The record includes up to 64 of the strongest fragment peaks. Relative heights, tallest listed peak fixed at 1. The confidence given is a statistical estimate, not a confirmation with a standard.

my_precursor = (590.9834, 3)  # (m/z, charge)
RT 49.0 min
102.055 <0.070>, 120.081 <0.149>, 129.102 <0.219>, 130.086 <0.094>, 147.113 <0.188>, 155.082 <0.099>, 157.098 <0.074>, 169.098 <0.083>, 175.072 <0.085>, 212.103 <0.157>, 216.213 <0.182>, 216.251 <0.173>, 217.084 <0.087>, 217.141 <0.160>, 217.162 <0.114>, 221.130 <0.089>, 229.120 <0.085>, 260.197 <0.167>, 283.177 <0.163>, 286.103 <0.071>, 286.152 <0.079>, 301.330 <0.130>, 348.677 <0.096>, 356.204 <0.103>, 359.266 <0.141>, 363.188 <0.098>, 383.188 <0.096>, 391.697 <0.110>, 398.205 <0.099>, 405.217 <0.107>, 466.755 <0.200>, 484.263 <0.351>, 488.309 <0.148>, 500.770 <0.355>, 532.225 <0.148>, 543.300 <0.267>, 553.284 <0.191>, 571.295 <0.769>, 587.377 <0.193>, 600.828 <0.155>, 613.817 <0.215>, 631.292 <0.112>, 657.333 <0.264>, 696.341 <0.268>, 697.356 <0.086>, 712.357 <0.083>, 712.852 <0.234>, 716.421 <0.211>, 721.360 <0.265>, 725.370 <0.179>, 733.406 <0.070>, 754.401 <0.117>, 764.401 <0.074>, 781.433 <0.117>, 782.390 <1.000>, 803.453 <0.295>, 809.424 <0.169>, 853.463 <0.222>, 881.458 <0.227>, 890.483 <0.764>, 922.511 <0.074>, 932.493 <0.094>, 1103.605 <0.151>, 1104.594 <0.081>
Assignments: 147.113 (y(1)) | 260.197 (y(2)) | 359.266 (y(3)) | 488.309 (y(4)) | 587.377 (y(5)) | 716.421 (y(6)) | 803.453 (y(7)) | 890.483 (y(8)) | 1103.605 (y(11)) | 600.828 (y(12)^2) | 356.204 (b(3)) | 484.263 (b(4)) | 571.295 (b(5)) | 286.152 (b(5)^2) | 725.370 (b(7)) | 363.188 (b(7)^2) | 782.390 (b(8)) | 391.697 (b(8)^2) | 881.458 (b(9)) | 129.102 (y(1)-H2O) | 130.086 (y(1)-NH3) | 543.300 (y(11)-H2O^2) | 553.284 (b(5)-H2O) | 383.188 (b(8)-NH3^2) | 754.401 (a(8)) | 853.463 (a(9)) | 155.082 (PG internal) | 157.098 (GV internal) | 175.072 (SS internal) | 212.103 (PGG internal) | 217.084 (SE internal) | 229.120 (EV internal) | 398.205 (PGGVS internal) | 102.055 (imm. E)
Leading candidate: RQAQSPGGVSSEVEVLK, probability 99%
Mods: none; Elemental formula: C74H127N23O27; Precursor mass error: +0.7 ppm; Explained intensity: 62%; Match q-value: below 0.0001; Protein: Liprin-alpha-3 (Ppfia3, P60469); Location: 138-154; Observed mass: 1769.928 Da

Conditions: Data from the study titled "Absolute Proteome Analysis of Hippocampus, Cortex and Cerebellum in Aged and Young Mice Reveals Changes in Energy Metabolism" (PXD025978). Source organism: Mus musculus. The sample: strain: C57BL/10J; extract: SDS lysate, MED FASP LysC and trypsin digest. Proteins were proteolysed with trypsin. MS2 spectra: HCD, acquired on Q Exactive HF.